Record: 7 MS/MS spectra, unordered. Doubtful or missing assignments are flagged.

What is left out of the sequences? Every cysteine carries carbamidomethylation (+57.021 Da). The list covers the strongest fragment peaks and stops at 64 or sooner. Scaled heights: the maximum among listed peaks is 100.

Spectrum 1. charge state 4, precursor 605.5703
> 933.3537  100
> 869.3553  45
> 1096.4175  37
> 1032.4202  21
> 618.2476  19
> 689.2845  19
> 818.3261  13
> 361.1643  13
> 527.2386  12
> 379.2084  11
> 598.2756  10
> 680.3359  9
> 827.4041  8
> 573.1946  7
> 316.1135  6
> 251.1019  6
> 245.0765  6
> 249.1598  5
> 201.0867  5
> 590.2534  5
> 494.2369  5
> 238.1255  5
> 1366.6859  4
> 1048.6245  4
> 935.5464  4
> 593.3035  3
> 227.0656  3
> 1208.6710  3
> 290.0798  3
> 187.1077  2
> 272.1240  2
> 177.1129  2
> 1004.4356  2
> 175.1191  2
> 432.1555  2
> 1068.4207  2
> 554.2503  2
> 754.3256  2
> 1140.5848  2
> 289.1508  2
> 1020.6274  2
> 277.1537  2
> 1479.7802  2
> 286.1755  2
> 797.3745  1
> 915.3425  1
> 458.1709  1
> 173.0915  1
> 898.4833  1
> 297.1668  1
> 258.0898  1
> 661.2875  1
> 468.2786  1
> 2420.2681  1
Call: AAECPAGFVRPPLIIFSVDGFR (90%)
Calculated mass: 2418.2518 Da; Share of listed intensity explained: 11%; Protein: Autotaxin (ENPP2, Q13822); Protein positions: 154-175; Observed mass: 2418.252 Da
Ion assignments:
> 933.3537  100 (?)
> 869.3553  45 (?)
> 1096.4175  37 (?)
> 1032.4202  21 (?)
> 618.2476  19 (?)
> 689.2845  19 (?)
> 818.3261  13 (?)
> 361.1643  13 (?)
> 527.2386  12 (?)
> 379.2084  11 (y3)
> 598.2756  10 (?)
> 680.3359  9 (y6)
> 827.4041  8 (y7)
> 573.1946  7 (?)
> 316.1135  6 (?)
> 251.1019  6 (?)
> 245.0765  6 (?)
> 249.1598  5 (?)
> 201.0867  5 (?)
> 590.2534  5 (?)
> 494.2369  5 (y4)
> 238.1255  5 (?)
> 1366.6859  4 (b13)
> 1048.6245  4 (?)
> 935.5464  4 (?)
> 593.3035  3 (y5)
> 227.0656  3 (?)
> 1208.6710  3 (?)
> 290.0798  3 (?)
> 187.1077  2 (?)
> 272.1240  2 (b3)
> 177.1129  2 (?)
> 1004.4356  2 (?)
> 175.1191  2 (y1)
> 432.1555  2 (b4)
> 1068.4207  2 (?)
> 554.2503  2 (?)
> 754.3256  2 (?)
> 1140.5848  2 (?)
> 289.1508  2 (?)
> 1020.6274  2 (?)
> 277.1537  2 (?)
> 1479.7802  2 (b14)
> 286.1755  2 (?)
> 797.3745  1 (?)
> 915.3425  1 (?)
> 458.1709  1 (?)
> 173.0915  1 (?)
> 898.4833  1 (?)
> 297.1668  1 (?)
> 258.0898  1 (?)
> 661.2875  1 (?)
> 468.2786  1 (?)
> 2420.2681  1 (?)

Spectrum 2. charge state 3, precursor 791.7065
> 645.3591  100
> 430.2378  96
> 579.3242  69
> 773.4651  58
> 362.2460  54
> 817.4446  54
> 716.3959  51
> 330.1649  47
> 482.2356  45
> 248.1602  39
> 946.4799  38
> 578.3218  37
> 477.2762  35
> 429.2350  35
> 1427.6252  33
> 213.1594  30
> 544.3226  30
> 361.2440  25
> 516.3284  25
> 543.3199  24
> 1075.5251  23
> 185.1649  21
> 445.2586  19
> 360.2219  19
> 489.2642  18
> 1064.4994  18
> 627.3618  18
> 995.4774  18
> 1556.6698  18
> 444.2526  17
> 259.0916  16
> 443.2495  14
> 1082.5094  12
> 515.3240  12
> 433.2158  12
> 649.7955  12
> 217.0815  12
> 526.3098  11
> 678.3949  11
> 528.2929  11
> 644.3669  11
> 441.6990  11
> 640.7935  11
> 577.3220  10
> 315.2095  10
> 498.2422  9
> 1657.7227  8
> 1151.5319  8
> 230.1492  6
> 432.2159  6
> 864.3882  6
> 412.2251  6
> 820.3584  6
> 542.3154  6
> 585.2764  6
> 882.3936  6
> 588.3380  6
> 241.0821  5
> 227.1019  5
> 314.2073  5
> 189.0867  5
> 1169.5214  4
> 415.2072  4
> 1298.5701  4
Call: KSEHPESSLSSEEETAGVENVK (99%)
Calculated mass: 2372.0979 Da; Share of listed intensity explained: 39%; Protein: Receptor-type tyrosine-protein phosphatase N2 (PTPRN2, Q92932); Protein positions: 427-448; Observed mass: 2372.098 Da
Ion assignments:
> 645.3591  100 (y6)
> 430.2378  96 (?)
> 579.3242  69 (?)
> 773.4651  58 (?)
> 362.2460  54 (?)
> 817.4446  54 (y8)
> 716.3959  51 (y7)
> 330.1649  47 (?)
> 482.2356  45 (b4)
> 248.1602  39 (?)
> 946.4799  38 (y9)
> 578.3218  37 (?)
> 477.2762  35 (?)
> 429.2350  35 (?)
> 1427.6252  33 (b13)
> 213.1594  30 (?)
> 544.3226  30 (?)
> 361.2440  25 (?)
> 516.3284  25 (?)
> 543.3199  24 (?)
> 1075.5251  23 (y10)
> 185.1649  21 (?)
> 445.2586  19 (?)
> 360.2219  19 (y3)
> 489.2642  18 (y4)
> 1064.4994  18 (b10-H2O)
> 627.3618  18 (?)
> 995.4774  18 (b9)
> 1556.6698  18 (b14)
> 444.2526  17 (?)
> 259.0916  16 (?)
> 443.2495  14 (?)
> 1082.5094  12 (b10)
> 515.3240  12 (?)
> 433.2158  12 (?)
> 649.7955  12 (b12^2)
> 217.0815  12 (?)
> 526.3098  11 (?)
> 678.3949  11 (?)
> 528.2929  11 (?)
> 644.3669  11 (?)
> 441.6990  11 (b8^2)
> 640.7935  11 (b12-H2O^2)
> 577.3220  10 (?)
> 315.2095  10 (?)
> 498.2422  9 (b9^2)
> 1657.7227  8 (b15)
> 1151.5319  8 (b11-H2O)
> 230.1492  6 (?)
> 432.2159  6 (?)
> 864.3882  6 (b8-H2O)
> 412.2251  6 (?)
> 820.3584  6 (b15-H2O^2)
> 542.3154  6 (?)
> 585.2764  6 (b11^2)
> 882.3936  6 (b8)
> 588.3380  6 (y5)
> 241.0821  5 (?)
> 227.1019  5 (?)
> 314.2073  5 (?)
> 189.0867  5 (?)
> 1169.5214  4 (b11)
> 415.2072  4 (?)
> 1298.5701  4 (b12)

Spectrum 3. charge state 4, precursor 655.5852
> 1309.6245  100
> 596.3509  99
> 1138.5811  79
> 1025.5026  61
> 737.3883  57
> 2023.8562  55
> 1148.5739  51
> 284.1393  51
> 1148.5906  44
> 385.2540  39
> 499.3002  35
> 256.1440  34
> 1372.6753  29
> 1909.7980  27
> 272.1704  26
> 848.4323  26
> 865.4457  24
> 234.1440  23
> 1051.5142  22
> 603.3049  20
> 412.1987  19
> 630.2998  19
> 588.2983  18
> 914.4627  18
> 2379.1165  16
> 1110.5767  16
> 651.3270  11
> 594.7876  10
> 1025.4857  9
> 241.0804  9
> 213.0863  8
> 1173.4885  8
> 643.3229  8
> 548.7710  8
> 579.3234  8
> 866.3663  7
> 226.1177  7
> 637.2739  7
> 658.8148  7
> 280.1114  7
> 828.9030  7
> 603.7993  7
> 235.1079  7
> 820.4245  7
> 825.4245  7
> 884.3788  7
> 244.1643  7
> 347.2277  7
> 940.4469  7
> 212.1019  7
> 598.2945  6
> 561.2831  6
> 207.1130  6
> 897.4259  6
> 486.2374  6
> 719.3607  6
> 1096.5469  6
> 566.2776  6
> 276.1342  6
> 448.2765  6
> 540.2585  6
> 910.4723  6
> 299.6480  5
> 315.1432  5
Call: RKAFCSFQIYAVPWQGTMTLSK (99%)
Calculated mass: 2618.3138 Da; Share of listed intensity explained: 33%; Protein: Cystatin-C (CST3, P01034); Protein positions: 119-140; Observed mass: 2618.312 Da
Ion assignments:
> 1309.6245  100 (?)
> 596.3509  99 (?)
> 1138.5811  79 (b9)
> 1025.5026  61 (b8)
> 737.3883  57 (y7)
> 2023.8562  55 (?)
> 1148.5739  51 (y10)
> 284.1393  51 (?)
> 1148.5906  44 (?)
> 385.2540  39 (?)
> 499.3002  35 (?)
> 256.1440  34 (?)
> 1372.6753  29 (b11)
> 1909.7980  27 (?)
> 272.1704  26 (?)
> 848.4323  26 (?)
> 865.4457  24 (y8)
> 234.1440  23 (y2)
> 1051.5142  22 (y9)
> 603.3049  20 (?)
> 412.1987  19 (int PWQ)
> 630.2998  19 (?)
> 588.2983  18 (?)
> 914.4627  18 (?)
> 2379.1165  16 (?)
> 1110.5767  16 (?)
> 651.3270  11 (b10^2)
> 594.7876  10 (?)
> 1025.4857  9 (?)
> 241.0804  9 (?)
> 213.0863  8 (?)
> 1173.4885  8 (?)
> 643.3229  8 (?)
> 548.7710  8 (?)
> 579.3234  8 (y5)
> 866.3663  7 (?)
> 226.1177  7 (?)
> 637.2739  7 (?)
> 658.8148  7 (?)
> 280.1114  7 (?)
> 828.9030  7 (?)
> 603.7993  7 (?)
> 235.1079  7 (?)
> 820.4245  7 (?)
> 825.4245  7 (?)
> 884.3788  7 (?)
> 244.1643  7 (?)
> 347.2277  7 (y3)
> 940.4469  7 (?)
> 212.1019  7 (?)
> 598.2945  6 (?)
> 561.2831  6 (b9-NH3^2)
> 207.1130  6 (?)
> 897.4259  6 (b7)
> 486.2374  6 (?)
> 719.3607  6 (?)
> 1096.5469  6 (?)
> 566.2776  6 (y10-NH3^2)
> 276.1342  6 (?)
> 448.2765  6 (y4)
> 540.2585  6 (?)
> 910.4723  6 (?)
> 299.6480  5 (?)
> 315.1432  5 (?)

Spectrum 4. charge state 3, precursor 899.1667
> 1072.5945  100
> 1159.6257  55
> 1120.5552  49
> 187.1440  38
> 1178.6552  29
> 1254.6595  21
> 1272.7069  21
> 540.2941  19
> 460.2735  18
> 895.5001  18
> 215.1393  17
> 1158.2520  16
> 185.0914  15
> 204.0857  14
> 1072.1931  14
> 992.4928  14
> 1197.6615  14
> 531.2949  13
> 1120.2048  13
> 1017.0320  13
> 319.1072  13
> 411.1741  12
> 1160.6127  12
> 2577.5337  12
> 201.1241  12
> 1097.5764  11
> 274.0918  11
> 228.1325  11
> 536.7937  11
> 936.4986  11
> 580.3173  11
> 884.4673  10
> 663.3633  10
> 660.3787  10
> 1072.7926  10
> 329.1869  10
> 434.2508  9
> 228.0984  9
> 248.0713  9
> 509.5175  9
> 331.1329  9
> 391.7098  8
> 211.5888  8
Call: TLAGREPGITTVQVLSPLSDSILAEK (90%)
Calculated mass: 2694.4804 Da; Share of listed intensity explained: 54%; Protein: Transmembrane protein 132B (TMEM132B, Q14DG7); Protein positions: 621-646; Observed mass: 2694.478 Da
Ion assignments:
> 1072.5945  100 (y10)
> 1159.6257  55 (y11)
> 1120.5552  49 (?)
> 187.1440  38 (a2)
> 1178.6552  29 (b12-H2O)
> 1254.6595  21 (?)
> 1272.7069  21 (y12)
> 540.2941  19 (b11-H2O^2)
> 460.2735  18 (y4)
> 895.5001  18 (b9)
> 215.1393  17 (b2)
> 1158.2520  16 (?)
> 185.0914  15 (int SP)
> 204.0857  14 (?)
> 1072.1931  14 (?)
> 992.4928  14 (?)
> 1197.6615  14 (?)
> 531.2949  13 (?)
> 1120.2048  13 (?)
> 1017.0320  13 (?)
> 319.1072  13 (?)
> 411.1741  12 (?)
> 1160.6127  12 (?)
> 2577.5337  12 (?)
> 201.1241  12 (int TV)
> 1097.5764  11 (b11)
> 274.0918  11 (?)
> 228.1325  11 (int VQ)
> 536.7937  11 (y10^2)
> 936.4986  11 (?)
> 580.3173  11 (y11^2)
> 884.4673  10 (?)
> 663.3633  10 (?)
> 660.3787  10 (?)
> 1072.7926  10 (?)
> 329.1869  10 (y3-H2O)
> 434.2508  9 (?)
> 228.0984  9 (?)
> 248.0713  9 (?)
> 509.5175  9 (?)
> 331.1329  9 (?)
> 391.7098  8 (b8^2)
> 211.5888  8 (?)

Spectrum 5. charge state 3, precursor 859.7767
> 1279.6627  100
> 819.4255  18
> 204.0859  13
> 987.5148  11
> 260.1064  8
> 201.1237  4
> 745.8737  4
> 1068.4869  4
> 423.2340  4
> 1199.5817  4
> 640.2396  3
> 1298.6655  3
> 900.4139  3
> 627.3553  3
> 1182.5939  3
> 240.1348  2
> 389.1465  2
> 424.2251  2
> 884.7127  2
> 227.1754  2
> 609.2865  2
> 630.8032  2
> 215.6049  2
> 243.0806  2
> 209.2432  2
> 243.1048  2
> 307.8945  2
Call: SKPDTEGNAVSLVPPDLTENPAGLR (60%); anything else (40%)
Observed mass: 2576.308 Da
Ion assignments:
> 1279.6627  100 (y12)
> 819.4255  18 (?)
> 204.0859  13 (?)
> 987.5148  11 (?)
> 260.1064  8 (?)
> 201.1237  4 (int SL)
> 745.8737  4 (?)
> 1068.4869  4 (b11-H2O)
> 423.2340  4 (?)
> 1199.5817  4 (b12)
> 640.2396  3 (?)
> 1298.6655  3 (b13)
> 900.4139  3 (b9)
> 627.3553  3 (y6)
> 1182.5939  3 (y11)
> 240.1348  2 (?)
> 389.1465  2 (?)
> 424.2251  2 (?)
> 884.7127  2 (?)
> 227.1754  2 (?)
> 609.2865  2 (?)
> 630.8032  2 (?)
> 215.6049  2 (?)
> 243.0806  2 (?)
> 209.2432  2 (?)
> 243.1048  2 (?)
> 307.8945  2 (?)

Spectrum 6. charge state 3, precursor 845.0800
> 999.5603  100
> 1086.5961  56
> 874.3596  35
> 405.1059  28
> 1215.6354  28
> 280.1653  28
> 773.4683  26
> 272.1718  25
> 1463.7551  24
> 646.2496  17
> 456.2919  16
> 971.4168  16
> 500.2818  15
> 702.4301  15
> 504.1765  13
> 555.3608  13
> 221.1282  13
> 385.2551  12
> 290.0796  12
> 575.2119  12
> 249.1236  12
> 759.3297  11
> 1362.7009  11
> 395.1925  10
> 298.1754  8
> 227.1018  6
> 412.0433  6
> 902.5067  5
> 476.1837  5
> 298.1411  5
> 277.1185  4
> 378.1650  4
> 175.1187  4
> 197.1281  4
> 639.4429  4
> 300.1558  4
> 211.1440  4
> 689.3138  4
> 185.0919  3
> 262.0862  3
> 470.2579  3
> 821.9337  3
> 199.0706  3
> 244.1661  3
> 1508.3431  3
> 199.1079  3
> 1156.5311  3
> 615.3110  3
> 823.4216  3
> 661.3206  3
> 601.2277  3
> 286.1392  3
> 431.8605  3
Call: CEDVAALDPVTFESPEAFVALPR (99%)
Calculated mass: 2532.2206 Da; Share of listed intensity explained: 93%; Protein: Neurexin-2 (NRXN2, Q9P2S2); Protein positions: 486-508; Observed mass: 2532.218 Da
Ion assignments:
> 999.5603  100 (y9)
> 1086.5961  56 (y10)
> 874.3596  35 (b8)
> 405.1059  28 (b3)
> 1215.6354  28 (y11)
> 280.1653  28 (int PVT-H2O)
> 773.4683  26 (y7)
> 272.1718  25 (y2)
> 1463.7551  24 (y13)
> 646.2496  17 (b6)
> 456.2919  16 (y4)
> 971.4168  16 (b9)
> 500.2818  15 (y9^2)
> 702.4301  15 (y6)
> 504.1765  13 (b4)
> 555.3608  13 (y5)
> 221.1282  13 (int TF-CO)
> 385.2551  12 (y3)
> 290.0796  12 (b2)
> 575.2119  12 (b5)
> 249.1236  12 (int TF)
> 759.3297  11 (b7)
> 1362.7009  11 (y12)
> 395.1925  10 (?)
> 298.1754  8 (int PVT)
> 227.1018  6 (int PE)
> 412.0433  6 (?)
> 902.5067  5 (y8)
> 476.1837  5 (a4)
> 298.1411  5 (int PEA)
> 277.1185  4 (int FE)
> 378.1650  4 (int TFE)
> 175.1187  4 (y1)
> 197.1281  4 (int PV)
> 639.4429  4 (?)
> 300.1558  4 (int ALD)
> 211.1440  4 (int LP)
> 689.3138  4 (?)
> 185.0919  3 (int SP)
> 262.0862  3 (a2)
> 470.2579  3 (?)
> 821.9337  3 (y15-NH3^2)
> 199.0706  3 (?)
> 244.1661  3 (?)
> 1508.3431  3 (?)
> 199.1079  3 (int PE-CO)
> 1156.5311  3 (?)
> 615.3110  3 (int PEAFVA)
> 823.4216  3 (?)
> 661.3206  3 (int PVTFES)
> 601.2277  3 (?)
> 286.1392  3 (int DVA)
> 431.8605  3 (?)

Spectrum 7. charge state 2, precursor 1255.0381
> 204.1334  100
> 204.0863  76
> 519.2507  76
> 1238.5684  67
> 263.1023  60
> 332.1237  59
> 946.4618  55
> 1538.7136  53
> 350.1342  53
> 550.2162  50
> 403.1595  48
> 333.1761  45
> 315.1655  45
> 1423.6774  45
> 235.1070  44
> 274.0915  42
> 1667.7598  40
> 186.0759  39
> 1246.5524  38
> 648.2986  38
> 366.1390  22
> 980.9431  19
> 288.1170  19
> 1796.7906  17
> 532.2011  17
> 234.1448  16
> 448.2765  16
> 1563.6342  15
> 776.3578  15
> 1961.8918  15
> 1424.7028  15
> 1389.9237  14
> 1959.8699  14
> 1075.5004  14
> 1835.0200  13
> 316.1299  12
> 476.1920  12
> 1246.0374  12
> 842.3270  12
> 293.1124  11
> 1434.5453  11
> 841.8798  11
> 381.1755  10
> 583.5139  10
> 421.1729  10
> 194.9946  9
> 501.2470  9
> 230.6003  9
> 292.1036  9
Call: DFSAEYEEDGKYEGLQEWEGK (99%)
Calculated mass: 2508.0605 Da; Share of listed intensity explained: 73%; Protein: Apolipoprotein B-100 (APOB, P04114); Protein positions: 3953-3973; Observed mass: 2508.062 Da
Ion assignments:
> 204.1334  100 (y2)
> 204.0863  76 (?)
> 519.2507  76 (y4)
> 1238.5684  67 (y10)
> 263.1023  60 (b2)
> 332.1237  59 (b3-H2O)
> 946.4618  55 (y8)
> 1538.7136  53 (y13)
> 350.1342  53 (b3)
> 550.2162  50 (b5)
> 403.1595  48 (b4-H2O)
> 333.1761  45 (y3)
> 315.1655  45 (y3-H2O)
> 1423.6774  45 (y12)
> 235.1070  44 (a2)
> 274.0915  42 (?)
> 1667.7598  40 (y14)
> 186.0759  39 (?)
> 1246.5524  38 (?)
> 648.2986  38 (y5)
> 366.1390  22 (?)
> 980.9431  19 (?)
> 288.1170  19 (int SAE)
> 1796.7906  17 (y15)
> 532.2011  17 (b5-H2O)
> 234.1448  16 (?)
> 448.2765  16 (?)
> 1563.6342  15 (b13)
> 776.3578  15 (y6)
> 1961.8918  15 (?)
> 1424.7028  15 (?)
> 1389.9237  14 (?)
> 1959.8699  14 (y16)
> 1075.5004  14 (y9)
> 1835.0200  13 (?)
> 316.1299  12 (int EW)
> 476.1920  12 (?)
> 1246.0374  12 (parent-H2O^2)
> 842.3270  12 (b7)
> 293.1124  11 (int EY)
> 1434.5453  11 (b12)
> 841.8798  11 (?)
> 381.1755  10 (?)
> 583.5139  10 (?)
> 421.1729  10 (b4)
> 194.9946  9 (?)
> 501.2470  9 (y4-H2O)
> 230.6003  9 (?)
> 292.1036  9 (?)

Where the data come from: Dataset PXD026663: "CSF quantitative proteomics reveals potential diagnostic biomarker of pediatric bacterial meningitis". Organism: Homo sapiens. Label-free proteomics of cerebrospinal fluid from children with bacterial meningitis, viral meningitis and non-infected hospital controls. The aim is to find proteins that distinguish bacterial meningitis from the other groups as diagnostic biomarkers. The peptides come from proteins digested with trypsin. These spectra were measured on Q Exactive. Peaks come from MaxQuant's processed lists, in which most multiply charged fragments are given as 1+.